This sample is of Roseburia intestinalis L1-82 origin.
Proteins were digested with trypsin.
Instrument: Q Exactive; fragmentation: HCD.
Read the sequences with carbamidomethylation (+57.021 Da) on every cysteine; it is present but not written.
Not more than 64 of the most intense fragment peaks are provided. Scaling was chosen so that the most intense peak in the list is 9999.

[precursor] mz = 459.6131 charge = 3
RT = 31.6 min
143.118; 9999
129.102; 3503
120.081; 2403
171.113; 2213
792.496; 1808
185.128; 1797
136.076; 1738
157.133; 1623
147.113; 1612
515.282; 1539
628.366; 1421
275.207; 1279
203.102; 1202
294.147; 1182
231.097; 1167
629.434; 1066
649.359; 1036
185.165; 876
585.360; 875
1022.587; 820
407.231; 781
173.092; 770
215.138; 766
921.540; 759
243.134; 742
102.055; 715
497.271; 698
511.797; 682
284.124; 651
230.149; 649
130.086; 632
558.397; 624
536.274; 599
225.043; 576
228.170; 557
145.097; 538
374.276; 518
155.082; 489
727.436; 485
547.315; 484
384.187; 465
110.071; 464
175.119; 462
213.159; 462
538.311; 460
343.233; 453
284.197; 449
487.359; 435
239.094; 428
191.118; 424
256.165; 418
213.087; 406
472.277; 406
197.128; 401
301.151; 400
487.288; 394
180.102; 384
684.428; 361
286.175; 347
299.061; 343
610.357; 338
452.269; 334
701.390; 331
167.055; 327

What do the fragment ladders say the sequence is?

The 3+ precursor at m/z 459.6131 corresponds to a neutral mass of 1375.817 Da.

y ladder (C-terminus first), start = water + proton (19.018):
y1 147.113: +128.095 = K
y2 275.207: +128.094 = K
y3 374.276: +99.069 = V
y4 487.359: +113.083 = L/I
y5 558.397: +71.038 = A
y6 629.434: +71.037 = A
y7 792.496: +163.062 = Y
y8 921.540: +129.044 = E
y9 1022.587: +101.047 = T
From the end of the y ladder to the whole peptide (MH+): 354.24 = a gap, left open

b-ion ladder, read starting at the N-terminus, from a single proton (1.007):
b2 171.113: +170.106 = a gap (could be A + V, or G + L/I, in either order)
b3 284.197: +113.084 = L/I

Across the two ladders, b 284.197 to the complement of y 1022.587: 71.05 = A

Putting the steps together: <gap 170.106>LATEYAALVKK. This is not a full sequence. Leu and Ile weigh the same, so both are written L.

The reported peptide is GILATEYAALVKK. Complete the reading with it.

Gap 170.106 -> GI (170.106)
The peptide's calculated mass is 1375.808 Da.

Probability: 0.99
Interpreted peaks:
m/z 102.055: E immonium
m/z 129.102: y1-18
m/z 130.086: y1-17
m/z 136.076: Y immonium
m/z 143.118: a2
m/z 145.097: int AT-28
m/z 147.113: y1
m/z 155.082: int AT-18
m/z 157.133: int LA-28
m/z 171.113: b2
m/z 173.092: int AT
m/z 185.128: int LA
m/z 185.165: int LV-28
m/z 203.102: int TE-28
m/z 213.087: int TE-18
m/z 213.159: int LV
m/z 228.170: int VK
m/z 231.097: int TE
m/z 256.165: int AAL
m/z 275.207: y2
m/z 284.197: b3
m/z 286.175: int LAT
m/z 374.276: y3
m/z 452.269: y8-18(2+)
m/z 487.359: y4
m/z 511.797: y9(2+)
m/z 538.311: y10-18(2+)
m/z 547.315: y10(2+)
m/z 558.397: y5
m/z 629.434: y6
m/z 792.496: y7
m/z 921.540: y8
m/z 1022.587: y9
Looks chimeric with: KGDTILVLEIM(+15.99)K, 3+, precursor 459.27. Ions: y2 294.147, b3 301.151, y3 407.231, b5 515.282, y4 536.274, b6 628.366, y5 649.359, b7 727.436